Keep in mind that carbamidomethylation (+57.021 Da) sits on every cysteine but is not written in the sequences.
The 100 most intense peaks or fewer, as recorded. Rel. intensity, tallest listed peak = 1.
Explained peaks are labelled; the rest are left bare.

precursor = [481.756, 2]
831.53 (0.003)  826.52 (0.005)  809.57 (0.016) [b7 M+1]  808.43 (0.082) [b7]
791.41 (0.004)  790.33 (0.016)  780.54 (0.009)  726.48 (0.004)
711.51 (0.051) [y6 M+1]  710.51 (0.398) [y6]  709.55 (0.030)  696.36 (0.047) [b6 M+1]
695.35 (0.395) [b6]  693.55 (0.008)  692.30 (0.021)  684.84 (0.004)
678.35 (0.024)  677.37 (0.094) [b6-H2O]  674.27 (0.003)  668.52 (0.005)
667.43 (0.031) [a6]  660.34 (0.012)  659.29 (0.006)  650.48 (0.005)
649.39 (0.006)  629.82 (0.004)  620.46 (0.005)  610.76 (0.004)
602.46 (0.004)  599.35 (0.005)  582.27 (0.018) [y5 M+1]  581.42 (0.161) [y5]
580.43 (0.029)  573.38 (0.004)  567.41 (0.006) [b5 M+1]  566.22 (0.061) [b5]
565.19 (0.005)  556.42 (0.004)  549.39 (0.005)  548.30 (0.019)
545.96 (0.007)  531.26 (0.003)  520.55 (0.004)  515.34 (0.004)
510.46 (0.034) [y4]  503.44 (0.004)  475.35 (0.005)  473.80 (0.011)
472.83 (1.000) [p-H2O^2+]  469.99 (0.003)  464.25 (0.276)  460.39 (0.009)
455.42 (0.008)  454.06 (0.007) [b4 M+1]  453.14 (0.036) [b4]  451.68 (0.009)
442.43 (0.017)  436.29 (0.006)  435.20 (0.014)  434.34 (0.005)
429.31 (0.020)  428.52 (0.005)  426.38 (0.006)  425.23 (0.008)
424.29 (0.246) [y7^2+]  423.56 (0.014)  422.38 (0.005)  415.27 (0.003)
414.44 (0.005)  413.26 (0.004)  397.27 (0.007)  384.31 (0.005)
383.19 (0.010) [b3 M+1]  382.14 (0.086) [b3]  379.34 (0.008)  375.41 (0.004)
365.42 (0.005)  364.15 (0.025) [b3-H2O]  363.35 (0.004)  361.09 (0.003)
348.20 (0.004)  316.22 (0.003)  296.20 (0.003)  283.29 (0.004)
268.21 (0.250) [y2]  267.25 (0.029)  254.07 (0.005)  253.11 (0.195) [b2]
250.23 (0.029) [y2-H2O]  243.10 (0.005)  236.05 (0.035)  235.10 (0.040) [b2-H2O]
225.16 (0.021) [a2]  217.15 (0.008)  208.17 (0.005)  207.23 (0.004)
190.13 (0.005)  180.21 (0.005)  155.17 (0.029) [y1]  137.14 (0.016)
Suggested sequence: DHEALEIK(+8)
Estimated probability: 99%
PTMs: a heavy SILAC label on K8
Bond coverage: 7 of 7
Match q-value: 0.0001
From protein: Large ribosomal subunit protein uL10 (rplJ, A6QEJ1)
Taxon: Staphylococcus aureus
Order taken from the database: none

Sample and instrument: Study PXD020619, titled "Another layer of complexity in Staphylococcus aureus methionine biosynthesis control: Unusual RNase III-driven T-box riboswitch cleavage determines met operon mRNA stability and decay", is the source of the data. Species sampled: Staphylococcus aureus subsp. aureus str. Newman. Peptides were produced with trypsin as the protease. MS/MS fragmentation: CID. Fragment tolerance: 0.5 m/z.